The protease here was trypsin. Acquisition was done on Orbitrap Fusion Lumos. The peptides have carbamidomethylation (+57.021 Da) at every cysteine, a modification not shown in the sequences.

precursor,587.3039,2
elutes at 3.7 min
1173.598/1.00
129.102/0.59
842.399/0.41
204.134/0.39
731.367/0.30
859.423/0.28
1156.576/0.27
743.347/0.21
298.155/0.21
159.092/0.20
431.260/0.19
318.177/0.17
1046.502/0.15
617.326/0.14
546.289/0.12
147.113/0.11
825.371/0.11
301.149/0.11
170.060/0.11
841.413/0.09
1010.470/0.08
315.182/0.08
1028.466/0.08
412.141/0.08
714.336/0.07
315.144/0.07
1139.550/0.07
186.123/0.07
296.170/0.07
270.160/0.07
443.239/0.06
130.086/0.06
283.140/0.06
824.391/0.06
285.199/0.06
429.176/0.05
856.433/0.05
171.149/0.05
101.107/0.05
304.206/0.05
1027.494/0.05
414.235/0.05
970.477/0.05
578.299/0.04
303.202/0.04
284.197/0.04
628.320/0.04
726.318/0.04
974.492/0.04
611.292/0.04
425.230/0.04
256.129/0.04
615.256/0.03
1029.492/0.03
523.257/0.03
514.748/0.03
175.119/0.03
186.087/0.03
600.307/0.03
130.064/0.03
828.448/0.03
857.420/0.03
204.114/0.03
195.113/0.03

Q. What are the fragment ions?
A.
  147.113 y1 +K
  204.134 y2 +G
  318.177 y3 +N
  431.260 y4 +L
  546.289 y5 +D
  617.326 y6 +A
  731.367 y7 +N
  859.423 y8 +Q
  523.257 y9++ +W
  315.182 b2 +KW
  443.239 b3 +Q
  628.320 b5 +NA
  743.347 b6 +D
  856.433 b7 +L
  970.477 b8 +N
  1027.494 b9 +G
  129.102 y1-H2O
  130.086 y1-NH3
  186.123 y2-H2O
  301.149 y3-NH3
  414.235 y4-NH3
  714.336 y7-NH3
  841.413 y8-H2O
  842.399 y8-NH3
  514.748 y9-NH3++
  298.155 b2-NH3
  425.230 b3-H2O
  611.292 b5-NH3
  726.318 b6-NH3
  1010.470 b9-NH3
  101.107 a1
  578.299 precursor-H2O++
  1173.598 precursor
  186.087 internal-NA
  315.144 internal-WQ
  429.176 internal-QNAD
  159.092 imm W

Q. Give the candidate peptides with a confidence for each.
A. KWQNADLNGK (99%)